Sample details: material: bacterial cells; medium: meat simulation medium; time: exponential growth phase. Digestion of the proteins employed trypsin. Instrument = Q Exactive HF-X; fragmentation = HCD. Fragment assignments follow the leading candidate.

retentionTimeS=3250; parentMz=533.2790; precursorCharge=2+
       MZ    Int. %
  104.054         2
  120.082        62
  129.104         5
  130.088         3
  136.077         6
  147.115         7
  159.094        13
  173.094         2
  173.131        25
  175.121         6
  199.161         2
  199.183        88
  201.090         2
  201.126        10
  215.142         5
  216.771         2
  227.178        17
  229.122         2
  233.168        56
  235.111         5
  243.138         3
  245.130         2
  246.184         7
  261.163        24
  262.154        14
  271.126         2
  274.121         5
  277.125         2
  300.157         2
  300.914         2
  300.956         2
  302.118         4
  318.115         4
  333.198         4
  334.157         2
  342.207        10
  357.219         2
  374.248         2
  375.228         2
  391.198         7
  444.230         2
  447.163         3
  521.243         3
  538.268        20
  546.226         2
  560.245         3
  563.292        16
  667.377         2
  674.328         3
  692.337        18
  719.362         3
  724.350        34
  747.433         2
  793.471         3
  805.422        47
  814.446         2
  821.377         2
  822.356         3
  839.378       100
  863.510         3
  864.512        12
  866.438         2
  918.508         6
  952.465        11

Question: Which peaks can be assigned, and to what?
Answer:
175.121  y1
262.154  y2
391.198  y3
538.268  y4
724.350  y5
839.378  y6
952.465  y7
227.178  b2
342.207  b3
245.130  y2-NH3
521.243  y4-NH3
822.356  y6-NH3
199.183  a2
201.126  internal-ID-CO
229.122  internal-ID
274.121  internal-DW-CO
302.118  internal-DW
334.157  internal-WF
120.082  imm(F)
159.094  imm(W)

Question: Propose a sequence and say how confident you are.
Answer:
1) LIDWFESR 0.99
Probable co-eluting peptide: FLLEGMEVK (2+, m/z 533.29): y1 147.115, y2 246.184, b2 261.163, b3 374.248, y3 375.228, y5 563.292, y6 692.337, y7 805.422, y8 918.508